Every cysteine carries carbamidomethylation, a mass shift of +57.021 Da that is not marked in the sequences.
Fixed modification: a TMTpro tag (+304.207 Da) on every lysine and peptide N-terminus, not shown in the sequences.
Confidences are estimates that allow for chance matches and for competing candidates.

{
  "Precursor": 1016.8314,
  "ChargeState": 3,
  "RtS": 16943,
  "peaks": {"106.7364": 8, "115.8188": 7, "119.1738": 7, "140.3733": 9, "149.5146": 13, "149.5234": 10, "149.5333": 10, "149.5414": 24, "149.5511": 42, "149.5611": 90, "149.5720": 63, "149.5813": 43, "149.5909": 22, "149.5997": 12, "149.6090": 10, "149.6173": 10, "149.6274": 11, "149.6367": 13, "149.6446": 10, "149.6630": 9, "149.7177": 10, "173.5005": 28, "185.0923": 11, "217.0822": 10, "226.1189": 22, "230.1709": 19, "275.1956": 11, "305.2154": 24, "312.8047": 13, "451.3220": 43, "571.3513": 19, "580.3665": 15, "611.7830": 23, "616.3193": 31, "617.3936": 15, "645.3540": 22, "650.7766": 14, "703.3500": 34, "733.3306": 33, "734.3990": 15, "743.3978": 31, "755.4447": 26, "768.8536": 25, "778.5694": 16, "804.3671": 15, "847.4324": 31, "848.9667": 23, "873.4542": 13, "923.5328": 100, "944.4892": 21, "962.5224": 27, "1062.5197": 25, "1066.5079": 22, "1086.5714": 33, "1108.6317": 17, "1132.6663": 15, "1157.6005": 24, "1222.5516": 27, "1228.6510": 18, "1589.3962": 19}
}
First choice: GPADMASQCWGAAAAAAAAAAAVSGGAQQR (90%)
Modified residues: only the fixed ones | Molecular formula: C120[13C]7H203N39[15N]2O42S2 | Monoisotopic mass: 3047.4626 Da | Bonds covered: 11 of 29 | Source protein: AT-rich interactive domain-containing protein 1A (Arid1a, A2BH40) | Protein's organism: Mus musculus
Annotation:
- y6, 616.3193
- y7, 703.3500
- y9, 873.4542
- y10, 944.4892
- y12, 1086.5714
- y13, 1157.6005
- y14, 1228.6510
- b4, 645.3540
- b6, 847.4324
- b8, 1062.5197
- b9, 1222.5516
- tag ion, 305.2154

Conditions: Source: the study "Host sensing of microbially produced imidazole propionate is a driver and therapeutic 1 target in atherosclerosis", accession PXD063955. Material from Mus musculus was analysed. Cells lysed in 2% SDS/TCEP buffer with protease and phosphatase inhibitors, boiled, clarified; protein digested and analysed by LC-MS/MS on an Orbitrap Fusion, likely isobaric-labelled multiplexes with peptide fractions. Digestion of the proteins employed trypsin. Instrument used: Orbitrap Fusion. Fragmentation used: HCD.